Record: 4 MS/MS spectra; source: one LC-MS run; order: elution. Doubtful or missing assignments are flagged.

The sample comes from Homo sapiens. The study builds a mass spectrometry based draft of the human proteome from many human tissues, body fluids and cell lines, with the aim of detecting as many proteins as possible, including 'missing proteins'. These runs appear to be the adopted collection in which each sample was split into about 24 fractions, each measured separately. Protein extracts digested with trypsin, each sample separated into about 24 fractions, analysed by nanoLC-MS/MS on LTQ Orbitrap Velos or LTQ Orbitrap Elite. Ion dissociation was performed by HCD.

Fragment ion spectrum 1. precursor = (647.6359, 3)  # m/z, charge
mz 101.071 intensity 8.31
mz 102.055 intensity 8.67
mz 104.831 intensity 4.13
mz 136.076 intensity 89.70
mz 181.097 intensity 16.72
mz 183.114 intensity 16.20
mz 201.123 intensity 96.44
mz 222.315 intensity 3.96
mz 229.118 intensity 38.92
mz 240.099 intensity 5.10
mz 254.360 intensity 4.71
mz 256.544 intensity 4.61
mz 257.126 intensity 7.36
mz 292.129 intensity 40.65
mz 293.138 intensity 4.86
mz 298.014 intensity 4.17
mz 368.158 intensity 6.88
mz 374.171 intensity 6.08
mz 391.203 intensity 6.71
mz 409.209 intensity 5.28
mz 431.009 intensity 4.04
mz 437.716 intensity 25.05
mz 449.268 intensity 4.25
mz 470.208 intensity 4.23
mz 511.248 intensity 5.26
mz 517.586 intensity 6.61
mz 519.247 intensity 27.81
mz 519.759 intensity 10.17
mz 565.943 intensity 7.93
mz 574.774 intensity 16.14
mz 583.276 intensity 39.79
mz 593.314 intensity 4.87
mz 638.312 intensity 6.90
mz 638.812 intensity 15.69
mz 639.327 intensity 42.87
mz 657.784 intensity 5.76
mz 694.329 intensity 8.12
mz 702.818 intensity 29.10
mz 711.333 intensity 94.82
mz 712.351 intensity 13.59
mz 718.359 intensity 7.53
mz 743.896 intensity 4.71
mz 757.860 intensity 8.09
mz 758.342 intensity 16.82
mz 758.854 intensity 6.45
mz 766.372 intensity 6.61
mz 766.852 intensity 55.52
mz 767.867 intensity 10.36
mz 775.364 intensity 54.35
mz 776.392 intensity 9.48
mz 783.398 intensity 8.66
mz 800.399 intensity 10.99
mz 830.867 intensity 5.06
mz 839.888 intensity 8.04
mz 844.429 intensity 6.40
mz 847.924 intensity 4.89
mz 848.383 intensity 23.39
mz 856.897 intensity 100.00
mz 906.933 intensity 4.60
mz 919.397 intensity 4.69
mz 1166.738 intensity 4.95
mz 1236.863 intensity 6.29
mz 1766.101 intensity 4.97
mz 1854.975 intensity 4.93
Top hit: EVYQQQQYGSGGRGNRN (confidence 90%)
Peak labels: 101.071 (immonium Q), 102.055 (a1), 136.076 (immonium Y), 201.123 (a2), 229.118 (b2), 257.126 (internal QQ), 292.129 (internal YQ), 374.171 (b3-H2O), 409.209 (y8++), 437.716 (y9++), 519.247 (y10++), 583.276 (y11++), 702.818 (y13-NH3++), 711.333 (y13++), 758.342 (b6-H2O), 766.852 (y14-NH3++), 775.364 (y14++), 848.383 (y15-NH3++), 856.897 (y15++)

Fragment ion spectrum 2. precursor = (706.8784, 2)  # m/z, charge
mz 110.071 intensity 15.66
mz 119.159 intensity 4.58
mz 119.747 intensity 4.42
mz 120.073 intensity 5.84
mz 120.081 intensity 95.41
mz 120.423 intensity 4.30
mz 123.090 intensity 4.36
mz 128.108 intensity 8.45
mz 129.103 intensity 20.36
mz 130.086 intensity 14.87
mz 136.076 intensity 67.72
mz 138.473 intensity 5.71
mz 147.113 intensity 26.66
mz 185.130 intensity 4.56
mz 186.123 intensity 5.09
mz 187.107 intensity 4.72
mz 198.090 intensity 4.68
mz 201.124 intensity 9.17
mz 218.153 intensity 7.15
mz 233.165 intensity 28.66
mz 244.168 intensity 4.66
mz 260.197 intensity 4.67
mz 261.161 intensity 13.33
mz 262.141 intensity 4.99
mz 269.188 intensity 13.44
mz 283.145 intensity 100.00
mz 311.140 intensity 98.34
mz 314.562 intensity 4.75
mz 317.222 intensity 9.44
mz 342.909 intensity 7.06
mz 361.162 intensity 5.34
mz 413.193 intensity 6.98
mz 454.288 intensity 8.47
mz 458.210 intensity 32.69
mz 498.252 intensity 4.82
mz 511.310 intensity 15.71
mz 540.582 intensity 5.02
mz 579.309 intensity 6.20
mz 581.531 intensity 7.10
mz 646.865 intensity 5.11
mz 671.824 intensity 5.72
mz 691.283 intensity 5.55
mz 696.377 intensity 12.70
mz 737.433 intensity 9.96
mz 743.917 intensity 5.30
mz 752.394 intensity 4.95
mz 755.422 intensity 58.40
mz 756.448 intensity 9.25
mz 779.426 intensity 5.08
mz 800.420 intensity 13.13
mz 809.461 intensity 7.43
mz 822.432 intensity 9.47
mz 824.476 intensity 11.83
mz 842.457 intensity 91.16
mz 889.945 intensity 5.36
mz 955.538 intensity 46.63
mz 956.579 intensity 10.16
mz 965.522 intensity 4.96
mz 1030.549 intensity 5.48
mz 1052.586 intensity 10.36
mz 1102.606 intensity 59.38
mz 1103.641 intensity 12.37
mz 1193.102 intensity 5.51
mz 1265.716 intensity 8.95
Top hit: FYFISPFGHGLK (confidence 90%)
Peak labels: 110.071 (immonium H), 120.081 (immonium F), 129.103 (y1-H2O), 130.086 (y1-NH3), 136.076 (immonium Y), 147.113 (y1), 201.124 (internal IS), 233.165 (internal FI-CO), 260.197 (y2), 261.161 (internal FI), 283.145 (a2), 311.140 (b2), 317.222 (y3), 458.210 (b3), 755.422 (y7), 842.457 (y8), 955.538 (y9), 1102.606 (y10)

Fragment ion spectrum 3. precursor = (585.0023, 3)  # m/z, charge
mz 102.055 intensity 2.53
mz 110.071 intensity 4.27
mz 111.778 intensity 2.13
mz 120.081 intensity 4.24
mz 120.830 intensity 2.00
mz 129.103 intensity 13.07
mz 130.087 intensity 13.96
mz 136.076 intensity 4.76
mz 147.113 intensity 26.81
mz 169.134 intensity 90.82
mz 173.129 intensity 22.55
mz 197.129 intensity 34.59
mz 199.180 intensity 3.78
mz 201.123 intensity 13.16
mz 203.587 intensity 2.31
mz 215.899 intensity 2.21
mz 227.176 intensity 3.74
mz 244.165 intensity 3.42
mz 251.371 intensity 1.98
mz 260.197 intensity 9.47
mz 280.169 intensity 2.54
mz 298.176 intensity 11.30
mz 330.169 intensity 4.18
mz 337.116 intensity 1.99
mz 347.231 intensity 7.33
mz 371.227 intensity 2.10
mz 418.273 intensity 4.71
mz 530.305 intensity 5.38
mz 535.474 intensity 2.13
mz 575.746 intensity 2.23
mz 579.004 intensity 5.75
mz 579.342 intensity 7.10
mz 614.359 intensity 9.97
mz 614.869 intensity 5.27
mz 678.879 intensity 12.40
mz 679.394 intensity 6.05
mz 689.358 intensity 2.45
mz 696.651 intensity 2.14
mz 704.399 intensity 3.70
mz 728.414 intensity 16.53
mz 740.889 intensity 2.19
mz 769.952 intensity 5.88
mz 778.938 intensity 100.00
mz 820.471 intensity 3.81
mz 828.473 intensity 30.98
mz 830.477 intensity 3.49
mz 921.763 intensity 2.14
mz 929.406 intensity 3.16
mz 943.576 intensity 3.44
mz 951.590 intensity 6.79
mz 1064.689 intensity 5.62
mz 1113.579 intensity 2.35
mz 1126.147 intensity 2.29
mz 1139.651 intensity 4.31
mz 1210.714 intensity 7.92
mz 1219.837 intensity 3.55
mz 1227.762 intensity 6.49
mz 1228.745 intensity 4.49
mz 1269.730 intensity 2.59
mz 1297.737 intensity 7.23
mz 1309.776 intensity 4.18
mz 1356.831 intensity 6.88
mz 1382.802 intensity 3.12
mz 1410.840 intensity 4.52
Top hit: PVTVEYITRYIASLK (confidence 99%)
Peak labels: 102.055 (immonium E), 129.103 (y1-H2O), 130.087 (y1-NH3), 136.076 (immonium Y), 147.113 (y1), 169.134 (a2), 197.129 (b2), 201.123 (y4-NH3++), 260.197 (y2), 280.169 (b3-H2O), 298.176 (b3), 330.169 (internal TVE), 347.231 (y3), 579.004 (parent-H2O+++), 579.342 (parent-H2O+++ isotope), 614.359 (y10++), 678.879 (y11++), 689.358 (b6), 728.414 (y12++), 778.938 (y13++), 828.473 (y14++)

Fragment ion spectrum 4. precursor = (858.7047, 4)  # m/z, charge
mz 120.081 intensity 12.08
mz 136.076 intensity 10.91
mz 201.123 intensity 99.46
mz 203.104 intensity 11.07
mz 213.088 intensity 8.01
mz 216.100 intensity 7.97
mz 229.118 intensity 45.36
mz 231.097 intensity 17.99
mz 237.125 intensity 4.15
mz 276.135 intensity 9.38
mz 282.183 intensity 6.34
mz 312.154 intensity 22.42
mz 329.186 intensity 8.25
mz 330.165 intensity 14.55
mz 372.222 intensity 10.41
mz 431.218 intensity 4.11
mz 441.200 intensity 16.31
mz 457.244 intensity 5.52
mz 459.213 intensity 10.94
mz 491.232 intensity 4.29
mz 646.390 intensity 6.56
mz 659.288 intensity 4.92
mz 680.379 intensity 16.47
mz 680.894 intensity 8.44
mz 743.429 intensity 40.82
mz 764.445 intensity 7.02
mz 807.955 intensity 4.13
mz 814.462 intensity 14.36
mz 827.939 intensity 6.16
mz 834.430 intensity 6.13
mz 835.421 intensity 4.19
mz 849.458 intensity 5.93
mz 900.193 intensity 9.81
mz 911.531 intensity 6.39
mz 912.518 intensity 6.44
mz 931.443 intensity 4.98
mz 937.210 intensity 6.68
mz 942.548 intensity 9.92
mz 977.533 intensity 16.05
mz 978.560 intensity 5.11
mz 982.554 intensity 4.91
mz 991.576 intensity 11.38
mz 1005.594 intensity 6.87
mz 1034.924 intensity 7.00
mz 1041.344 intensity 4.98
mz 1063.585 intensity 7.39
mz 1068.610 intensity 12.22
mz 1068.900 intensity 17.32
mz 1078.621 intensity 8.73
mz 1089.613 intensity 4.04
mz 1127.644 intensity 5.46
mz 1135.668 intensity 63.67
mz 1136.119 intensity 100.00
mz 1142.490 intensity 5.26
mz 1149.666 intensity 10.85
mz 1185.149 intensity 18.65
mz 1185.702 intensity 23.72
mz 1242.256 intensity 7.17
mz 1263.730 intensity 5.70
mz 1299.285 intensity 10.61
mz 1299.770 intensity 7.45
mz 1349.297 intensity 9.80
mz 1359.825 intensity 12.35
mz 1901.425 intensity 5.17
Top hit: DLTEFQTNLVPYPRIHFPLATYAPVISAEK with an M+1 precursor (confidence 60%); or DLTEFQTN[Deamidated]LVPYPRIHFPLATYAPVISAEK (confidence 20%); or DLTEFQ[Deamidated]TNLVPYPRIHFPLATYAPVISAEK (confidence 10%)
Peak labels for the leading candidate: 120.081 (immonium F), 136.076 (immonium Y), 201.123 (a2), 203.104 (internal TE-CO), 213.088 (internal TE-H2O), 216.100 (internal TN), 229.118 (b2), 231.097 (internal TE), 276.135 (internal FQ), 282.183 (internal PLA), 312.154 (b3-H2O), 329.186 (y3-H2O), 330.165 (b3), 372.222 (y7++), 441.200 (b4-H2O), 457.244 (internal QTNL), 459.213 (b4), 680.379 (y13++), 743.429 (y7), 814.462 (y8), 977.533 (y9), 1185.149 (y21++)